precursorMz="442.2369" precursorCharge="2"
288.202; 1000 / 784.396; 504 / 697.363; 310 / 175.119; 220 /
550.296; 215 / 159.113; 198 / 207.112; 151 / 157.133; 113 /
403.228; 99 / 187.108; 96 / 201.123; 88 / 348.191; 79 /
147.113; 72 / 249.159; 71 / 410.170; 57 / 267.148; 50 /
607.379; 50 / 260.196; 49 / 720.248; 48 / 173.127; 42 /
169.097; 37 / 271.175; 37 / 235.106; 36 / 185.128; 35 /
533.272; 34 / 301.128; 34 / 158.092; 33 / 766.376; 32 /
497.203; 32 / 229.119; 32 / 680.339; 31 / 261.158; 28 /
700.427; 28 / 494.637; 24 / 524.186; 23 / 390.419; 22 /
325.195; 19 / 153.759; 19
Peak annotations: 158.09 is y1-NH3+, 159.11 is a2+, 169.10 is b2-H2O+, 175.12 is y1+, 187.11 is b2+, 201.12 is internal DL-CO, 207.11 is internal SF-CO, 229.12 is internal DL, 235.11 is internal SF, 271.18 is y2-NH3+, 288.20 is y2+, 403.23 is y3+, 410.17 is internal FFD, 497.20 is internal SFFD, 533.27 is y4-NH3+, 550.30 is y4+, 680.34 is y5-NH3+, 697.36 is y5+, 784.40 is y6+
Sequences that fit:
* VSFFDLR	99%
Modifications: none; Chemical formula: C42H62N10O11; Theoretical neutral mass: 882.4600 Da; Error: -0.8 ppm; Matched intensity: 79%; Neutral mass: 882.459 Da; Specificity: one end was not made by the enzyme

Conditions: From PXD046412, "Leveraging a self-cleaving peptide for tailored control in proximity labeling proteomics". The sample is from Homo sapiens. Experimental condition: material: cells; extract: streptavidin pull-down of biotinylated proteins. Protein cleavage by trypsin. The experiment used Q Exactive HF as its mass spectrometer. Fragments with a clear isotope pattern were recalculated as singly charged ions.